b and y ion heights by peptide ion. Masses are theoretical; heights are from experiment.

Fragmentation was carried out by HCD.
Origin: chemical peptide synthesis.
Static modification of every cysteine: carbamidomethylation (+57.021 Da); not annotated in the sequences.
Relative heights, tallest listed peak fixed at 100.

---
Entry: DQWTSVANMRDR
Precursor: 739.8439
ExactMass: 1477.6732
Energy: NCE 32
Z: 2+
ms2:
- [175.119, 32, "y1"]
- [244.093, 32, "b2"]
- [290.146, 5, "y2"]
- [381.687, 2, "y6++"]
- [430.172, 7, "b3"]
- [474.738, 5, "y8++"]
- [525.261, 6, "y9++"]
- [531.220, 3, "b4"]
- [577.287, 1, "y4"]
- [618.301, 15, "y10++"]
- [682.330, 100, "y11++"]
- [762.368, 7, "y6"]
- [861.436, 3, "y7"]
- [948.468, 6, "y8"]
- [1049.516, 7, "y9"]
- [1189.542, 6, "b10"]
- [1235.595, 2, "y10"]
- [1304.569, 15, "b11"]

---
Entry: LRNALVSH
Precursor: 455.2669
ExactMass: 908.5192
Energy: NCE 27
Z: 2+
ms2:
- [156.077, 17, "y1"]
- [243.109, 11, "y2"]
- [342.177, 1, "y3"]
- [384.235, 1, "b3"]
- [455.261, 100, "y4"]
- [568.357, 4, "b5"]
- [667.425, 11, "b6"]
- [754.457, 11, "b7"]

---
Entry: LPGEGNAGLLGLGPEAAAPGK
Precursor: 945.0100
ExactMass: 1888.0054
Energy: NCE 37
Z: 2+
ms2:
- [147.113, 12, "y1"]
- [204.134, 26, "y2"]
- [211.144, 4, "b2"]
- [268.166, 4, "b3"]
- [301.187, 100, "y3"]
- [372.224, 22, "y4"]
- [397.208, 5, "b4"]
- [443.261, 5, "y5"]
- [454.230, 3, "b5"]
- [514.298, 6, "y6"]
- [568.273, 3, "b6"]
- [639.310, 4, "b7"]
- [696.331, 10, "b8"]
- [740.394, 7, "y8"]
- [797.415, 11, "y9"]
- [809.415, 12, "b9"]
- [888.468, 3, "y20++"]
- [910.499, 3, "y10"]
- [922.499, 5, "b10"]
- [967.521, 9, "y11"]
- [979.521, 8, "b11"]
- [1080.605, 5, "y12"]
- [1092.605, 7, "b12"]
- [1149.626, 5, "b13"]
- [1193.689, 2, "y13"]
- [1250.710, 3, "y14"]
- [1321.747, 1, "y15"]
- [1492.812, 1, "y17"]
- [1678.876, 1, "y19"]

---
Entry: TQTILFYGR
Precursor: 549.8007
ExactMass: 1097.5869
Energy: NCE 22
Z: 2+
ms2:
- [175.119, 4, "y1"]
- [230.114, 68, "b2"]
- [232.140, 5, "y2"]
- [331.161, 18, "b3"]
- [395.204, 10, "y3"]
- [444.245, 10, "b4"]
- [499.277, 4, "y8++"]
- [542.272, 33, "y4"]
- [557.329, 5, "b5"]
- [655.356, 48, "y5"]
- [704.398, 1, "b6"]
- [768.440, 28, "y6"]
- [869.488, 100, "y7"]

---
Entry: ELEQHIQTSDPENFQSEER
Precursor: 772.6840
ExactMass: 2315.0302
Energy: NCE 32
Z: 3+
ms2:
- [175.119, 27, "y1"]
- [243.134, 11, "b2"]
- [304.162, 37, "y2"]
- [324.651, 1, "y5++"]
- [372.177, 3, "b3"]
- [398.185, 4, "y6++"]
- [433.204, 15, "y3"]
- [439.722, 1, "b7++"]
- [455.207, 2, "y7++"]
- [490.246, 9, "b8++"]
- [500.235, 3, "b4"]
- [520.236, 86, "y4"]
- [568.254, 90, "y9++"]
- [625.768, 3, "y10++"]
- [637.294, 36, "b5"]
- [639.802, 2, "b11++"]
- [648.295, 79, "y5"]
- [750.378, 39, "b6"]
- [761.344, 5, "b13++"]
- [795.363, 65, "y6"]
- [834.879, 2, "b14++"]
- [878.437, 23, "b7"]
- [909.406, 100, "y7"]
- [979.484, 9, "b8"]
- [1037.459, 2, "y17++"]
- [1038.449, 33, "y8"]
- [1066.516, 6, "b9"]
- [1135.501, 77, "y9"]
- [1181.543, 48, "b10"]
- [1250.528, 8, "y10"]
- [1337.560, 5, "y11"]
- [1407.639, 5, "b12"]
- [1438.608, 4, "y12"]
- [1521.682, 2, "b13"]
- [1566.667, 2, "y13"]

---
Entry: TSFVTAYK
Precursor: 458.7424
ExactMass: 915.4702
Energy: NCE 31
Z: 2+
ms2:
- [147.113, 32, "y1"]
- [189.087, 53, "b2"]
- [310.176, 85, "y2"]
- [336.155, 16, "b3"]
- [364.703, 2, "y6++"]
- [381.213, 43, "y3"]
- [435.224, 7, "b4"]
- [482.261, 100, "y4"]
- [581.329, 74, "y5"]
- [728.398, 76, "y6"]
- [815.430, 24, "y7"]

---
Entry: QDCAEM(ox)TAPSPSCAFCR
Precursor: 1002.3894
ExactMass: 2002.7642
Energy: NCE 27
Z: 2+
ms2:
- [175.119, 2, "y1"]
- [244.093, 2, "b2"]
- [335.150, 4, "y2"]
- [404.123, 3, "b3"]
- [475.161, 3, "b4"]
- [482.218, 2, "y3"]
- [553.255, 3, "y4"]
- [604.203, 2, "b5"]
- [713.286, 4, "y5"]
- [751.239, 2, "b6"]
- [852.286, 4, "b7"]
- [897.371, 24, "y7"]
- [923.323, 9, "b8"]
- [984.403, 9, "y8"]
- [1081.455, 100, "y9"]
- [1152.492, 22, "y10"]
- [1253.540, 14, "y11"]
- [1400.576, 7, "y12"]
- [1529.618, 6, "y13"]

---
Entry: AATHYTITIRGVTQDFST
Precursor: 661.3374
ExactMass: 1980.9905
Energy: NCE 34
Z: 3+
ms2:
- [120.066, 58, "y1"]
- [143.081, 8, "b2"]
- [207.098, 43, "y2"]
- [244.129, 4, "b3"]
- [381.188, 49, "b4"]
- [544.251, 35, "b5"]
- [564.812, 6, "b10++"]
- [593.322, 10, "b11++"]
- [642.857, 22, "b12++"]
- [645.299, 17, "b6"]
- [693.380, 46, "b13++"]
- [757.410, 14, "b14++"]
- [758.383, 9, "b7"]
- [801.412, 1, "y14++"]
- [814.923, 100, "b15++"]
- [859.431, 2, "b8"]
- [888.457, 7, "b16++"]
- [1284.706, 3, "b12"]
- [1628.839, 3, "b15"]

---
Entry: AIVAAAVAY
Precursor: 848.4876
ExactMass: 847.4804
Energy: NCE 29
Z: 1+
ms2:
- [182.081, 3, "y1"]
- [185.128, 2, "b2"]
- [253.118, 3, "y2"]
- [284.197, 6, "b3"]
- [355.234, 13, "b4"]
- [426.271, 32, "b5"]
- [497.308, 100, "b6"]
- [565.298, 2, "y6"]
- [596.377, 47, "b7"]
- [664.366, 1, "y7"]
- [667.414, 19, "b8"]

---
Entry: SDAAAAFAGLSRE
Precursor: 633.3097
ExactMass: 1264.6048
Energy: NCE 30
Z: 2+
ms2:
- [148.060, 2, "y1"]
- [203.066, 35, "b2"]
- [274.103, 99, "b3"]
- [304.162, 7, "y2"]
- [345.140, 54, "b4"]
- [390.206, 2, "y7++"]
- [391.194, 21, "y3"]
- [416.178, 42, "b5"]
- [487.215, 24, "b6"]
- [504.278, 10, "y4"]
- [561.299, 74, "y5"]
- [632.336, 79, "y6"]
- [634.283, 9, "b7"]
- [705.320, 3, "b8"]
- [779.405, 100, "y7"]
- [850.442, 90, "y8"]
- [921.479, 65, "y9"]
- [992.516, 20, "y10"]
- [1063.553, 6, "y11"]

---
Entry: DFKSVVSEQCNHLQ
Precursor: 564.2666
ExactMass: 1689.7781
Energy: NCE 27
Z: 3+
ms2:
- [147.076, 100, "y1"]
- [260.160, 13, "y2"]
- [263.103, 7, "b2"]
- [336.150, 5, "y5++"]
- [382.203, 12, "b7++"]
- [397.219, 8, "y3"]
- [400.179, 9, "y6++"]
- [446.724, 5, "b8++"]
- [511.262, 12, "y4"]
- [577.298, 39, "b5"]
- [671.293, 38, "y5"]
- [676.366, 45, "b6"]
- [716.320, 15, "b12++"]
- [763.398, 19, "b7"]
- [799.352, 22, "y6"]
- [892.441, 8, "b8"]
- [1015.426, 18, "y8"]

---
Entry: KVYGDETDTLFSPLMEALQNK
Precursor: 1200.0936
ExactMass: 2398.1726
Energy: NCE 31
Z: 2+
ms2:
- [228.171, 10, "b2"]
- [261.156, 55, "y2"]
- [389.214, 40, "y3"]
- [391.234, 20, "b3"]
- [502.298, 45, "y4"]
- [563.282, 40, "b5"]
- [573.336, 55, "y5"]
- [692.325, 25, "b6"]
- [702.378, 30, "y6"]
- [727.346, 10, "b13++"]
- [793.373, 15, "b7"]
- [833.419, 30, "y7"]
- [849.408, 5, "b15++"]
- [908.400, 50, "b8"]
- [913.930, 5, "b16++"]
- [949.448, 10, "b17++"]
- [1009.447, 20, "b9"]
- [1043.555, 100, "y9"]
- [1086.512, 15, "y19++"]
- [1122.531, 45, "b10"]
- [1130.587, 85, "y10"]
- [1269.600, 45, "b11"]
- [1277.656, 60, "y11"]
- [1356.632, 40, "b12"]
- [1390.740, 20, "y12"]
- [1491.788, 20, "y13"]
- [1566.769, 10, "b14"]
- [1606.815, 10, "y14"]

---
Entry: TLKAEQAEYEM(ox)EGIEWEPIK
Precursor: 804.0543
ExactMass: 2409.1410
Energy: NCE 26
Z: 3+
ms2:
- [147.113, 21, "y1"]
- [215.139, 12, "b2"]
- [260.197, 3, "y2"]
- [336.190, 2, "b6++"]
- [343.234, 6, "b3"]
- [357.250, 100, "y3"]
- [371.708, 3, "b7++"]
- [414.271, 12, "b4"]
- [436.230, 9, "b8++"]
- [486.292, 31, "y4"]
- [517.761, 9, "b9++"]
- [543.314, 15, "b5"]
- [582.283, 11, "b10++"]
- [624.302, 21, "y10++"]
- [655.800, 12, "b11++"]
- [671.372, 25, "b6"]
- [672.372, 59, "y5"]
- [688.824, 8, "y11++"]
- [720.322, 8, "b12++"]
- [742.409, 26, "b7"]
- [748.832, 20, "b13++"]
- [770.355, 9, "y12++"]
- [801.414, 93, "y6"]
- [805.374, 5, "b14++"]
- [869.896, 5, "b15++"]
- [870.395, 5, "y14++"]
- [871.452, 55, "b8"]
- [914.498, 27, "y7"]
- [962.935, 3, "b16++"]
- [971.520, 98, "y8"]
- [1034.515, 28, "b9"]
- [1075.983, 3, "b18++"]
- [1098.512, 8, "y18++"]
- [1100.562, 46, "y9"]
- [1163.558, 25, "b10"]
- [1247.598, 28, "y10"]
- [1310.593, 5, "b11"]
- [1376.640, 12, "y11"]
- [1439.636, 3, "b12"]
- [1496.657, 7, "b13"]
- [1539.704, 6, "y12"]
- [1609.741, 3, "b14"]
- [1739.783, 3, "y14"]